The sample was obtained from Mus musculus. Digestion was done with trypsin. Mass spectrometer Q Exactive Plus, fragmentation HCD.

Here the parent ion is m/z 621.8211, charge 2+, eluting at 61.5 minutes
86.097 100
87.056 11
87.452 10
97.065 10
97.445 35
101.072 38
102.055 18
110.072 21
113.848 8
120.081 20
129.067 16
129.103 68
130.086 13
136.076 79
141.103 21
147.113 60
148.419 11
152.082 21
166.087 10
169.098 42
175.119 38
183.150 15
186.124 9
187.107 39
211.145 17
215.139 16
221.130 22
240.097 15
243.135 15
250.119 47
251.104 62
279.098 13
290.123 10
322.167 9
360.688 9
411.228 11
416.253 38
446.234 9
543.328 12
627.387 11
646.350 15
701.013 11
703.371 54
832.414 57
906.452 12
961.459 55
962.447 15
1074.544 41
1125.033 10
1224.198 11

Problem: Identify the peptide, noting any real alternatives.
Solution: APLEEGSLSPSR (99%)

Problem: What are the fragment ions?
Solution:
imm L/I 86.097
imm E 102.055
a2 141.103
b2 169.098
y1 175.119
b4 411.228
y4 446.234
y6 646.350
y7 703.371
y8 832.414
y9 961.459
y10 1074.544

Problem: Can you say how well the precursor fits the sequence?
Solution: We calculate m/z 621.8199, so the error is +2.0 ppm.

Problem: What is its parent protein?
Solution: Raftlin-2 (Rftn2, Q8CHX7), residues 444 to 455.

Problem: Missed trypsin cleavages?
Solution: None present.